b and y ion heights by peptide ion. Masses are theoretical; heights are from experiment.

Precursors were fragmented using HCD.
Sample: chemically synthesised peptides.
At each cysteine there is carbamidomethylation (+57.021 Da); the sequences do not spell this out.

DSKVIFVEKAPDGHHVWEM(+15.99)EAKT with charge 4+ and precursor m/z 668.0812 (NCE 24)
[
(554.286,500) [b15 3+]
(559.316,500) [b10 2+]
(573.766,250) [y9 2+]
(587.309,500) [b16 3+]
(665.356,500) [b12 2+]
(670.806,749) [y11 2+]
(747.365,250) [y19 3+]
(762.396,250) [b14 2+]
(776.846,999) [y13 2+]
(780.388,500) [y20 3+]
(784.376,500) [b20 3+]
(808.055,749) [b21 3+]
(812.365,250) [y14 2+]
(910.398,250) [y7]
]

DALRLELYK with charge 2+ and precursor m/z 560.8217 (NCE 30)
[
(147.113,699) [y1]
(187.071,40) [b2]
(300.155,10) [b3]
(310.176,440) [y2]
(349.695,60) [b6 2+]
(406.237,40) [b7 2+]
(423.260,160) [y3]
(456.257,70) [b4]
(467.790,50) [y7 2+]
(503.308,519) [y8 2+]
(552.303,230) [y4]
(569.341,50) [b5]
(665.387,40) [y5]
(698.383,629) [b6]
(811.467,999) [b7]
(821.488,30) [y6]
(934.572,30) [y7]
(974.531,719) [b8]
]

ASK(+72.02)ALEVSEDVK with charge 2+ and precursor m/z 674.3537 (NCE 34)
[
(147.113,999) [y1]
(159.076,83) [b2]
(246.181,160) [y2]
(359.193,240) [b3]
(361.208,103) [y3]
(403.201,34) [y7 2+]
(430.230,137) [b4]
(490.251,45) [y4]
(577.283,198) [y5]
(676.351,202) [y6]
(805.394,301) [y7]
(918.478,409) [y8]
(989.515,519) [y9]
(1189.631,81) [y10]
]

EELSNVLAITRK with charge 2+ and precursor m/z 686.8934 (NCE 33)
[
(259.092,579) [b2]
(303.214,60) [y2]
(372.177,110) [b3]
(400.771,10) [y7 2+]
(404.262,220) [y3]
(457.793,40) [y8 2+]
(459.209,30) [b4]
(501.309,120) [y9 2+]
(517.346,260) [y4]
(557.851,190) [y10 2+]
(573.251,30) [b5]
(588.383,629) [y5]
(622.372,30) [y11 2+]
(672.320,90) [b6]
(701.467,999) [y6]
(800.535,270) [y7]
(856.441,10) [b8]
(914.578,280) [y8]
(1001.610,470) [y9]
(1114.694,170) [y10]
(1226.674,10) [b11]
]

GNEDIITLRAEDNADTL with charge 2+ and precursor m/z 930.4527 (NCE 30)
[
(132.102,90) [y1]
(172.072,509) [b2]
(233.150,669) [y2]
(301.114,410) [b3]
(348.177,60) [y3]
(416.141,919) [b4]
(529.225,729) [b5]
(533.257,20) [y5]
(642.309,170) [b6]
(721.350,30) [b13 2+]
(743.357,100) [b7]
(756.868,60) [b14 2+]
(814.382,30) [b15 2+]
(864.905,60) [b16 2+]
(901.942,20) [y16 2+]
(1004.464,450) [y9]
(1012.542,280) [b9]
(1083.579,130) [b10]
(1117.548,280) [y10]
(1212.622,490) [b11]
(1218.596,999) [y11]
(1327.649,430) [b12]
(1331.680,859) [y12]
(1441.692,180) [b13]
(1444.764,150) [y13]
(1512.729,230) [b14]
(1559.791,130) [y14]
(1627.756,390) [b15]
(1688.834,20) [y15]
(1728.803,20) [b16]
]

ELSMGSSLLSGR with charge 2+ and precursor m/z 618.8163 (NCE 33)
[
(175.119,215) [y1]
(232.140,85) [y2]
(243.134,196) [b2]
(319.172,178) [y3]
(330.166,89) [b3]
(432.257,139) [y4]
(545.341,120) [y5]
(632.373,189) [y6]
(719.405,236) [y7]
(776.426,999) [y8]
(907.467,310) [y9]
(994.499,554) [y10]
]

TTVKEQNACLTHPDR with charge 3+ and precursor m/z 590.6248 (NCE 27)
[
(175.119,261) [y1]
(203.103,348) [b2]
(262.632,152) [y4 2+]
(302.171,43) [b3]
(313.156,174) [y5 2+]
(369.698,130) [y6 2+]
(387.199,825) [y3]
(401.209,130) [b7 2+]
(436.727,87) [b8 2+]
(449.714,152) [y7 2+]
(485.232,130) [y8 2+]
(516.743,130) [b9 2+]
(524.258,521) [y4]
(542.254,130) [y9 2+]
(559.309,87) [b5]
(573.285,65) [b10 2+]
(606.283,195) [y10 2+]
(623.808,43) [b11 2+]
(625.305,782) [y5]
(670.804,695) [y11 2+]
(687.367,87) [b6]
(692.338,195) [b12 2+]
(734.852,999) [y12 2+]
(738.389,456) [y6]
(784.386,782) [y13 2+]
(798.378,152) [b14 2+]
(801.410,152) [b7]
(834.910,43) [y14 2+]
(872.447,174) [b8]
(898.420,413) [y7]
(969.457,109) [y8]
(1032.478,130) [b9]
(1083.500,65) [y9]
(1145.562,43) [b10]
(1211.559,43) [y10]
(1246.610,65) [b11]
(1340.601,43) [y11]
]

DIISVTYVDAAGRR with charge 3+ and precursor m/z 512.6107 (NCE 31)
[
(175.119,70) [y1]
(229.118,150) [b2]
(265.662,50) [y5 2+]
(342.202,30) [b3]
(372.709,10) [y7 2+]
(454.241,40) [y8 2+]
(504.765,140) [y9 2+]
(530.316,70) [y5]
(554.299,160) [y10 2+]
(597.815,779) [y11 2+]
(645.343,50) [y6]
(654.357,999) [y12 2+]
(744.411,10) [y7]
(907.474,10) [y8]
(1008.522,10) [y9]
]

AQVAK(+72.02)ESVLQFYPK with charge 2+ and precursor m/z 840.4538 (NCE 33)
[
(147.113,114) [y1]
(200.103,999) [b2]
(244.166,398) [y2]
(299.171,355) [b3]
(370.208,92) [b4]
(407.229,190) [y3]
(554.297,125) [y4]
(570.325,28) [b5]
(655.853,12) [y10 2+]
(682.356,132) [y5]
(699.367,11) [b6]
(795.440,134) [y6]
(885.468,15) [b8]
(894.508,63) [y7]
(981.540,233) [y8]
(998.552,13) [b9]
(1110.583,323) [y9]
(1310.699,182) [y10]
(1381.736,252) [y11]
(1480.805,107) [y12]
]

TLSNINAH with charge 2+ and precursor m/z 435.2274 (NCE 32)
[
(156.077,819) [y1]
(215.139,400) [b2]
(227.114,400) [y2]
(284.646,10) [y5 2+]
(302.171,30) [b3]
(341.157,460) [y3]
(454.241,210) [y4]
(568.284,160) [y5]
(655.316,999) [y6]
(768.400,50) [y7]
]

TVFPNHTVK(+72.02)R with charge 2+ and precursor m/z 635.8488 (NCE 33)
[
(175.119,223) [y1]
(201.123,456) [b2]
(348.192,64) [b3]
(356.709,124) [y5 2+]
(375.235,43) [y2]
(413.730,101) [y6 2+]
(445.245,20) [b4]
(462.257,645) [y7 2+]
(474.303,67) [y3]
(535.791,587) [y8 2+]
(575.351,186) [y4]
(712.410,210) [y5]
(826.453,122) [y6]
(923.506,999) [y7]
(1070.574,321) [y8]
]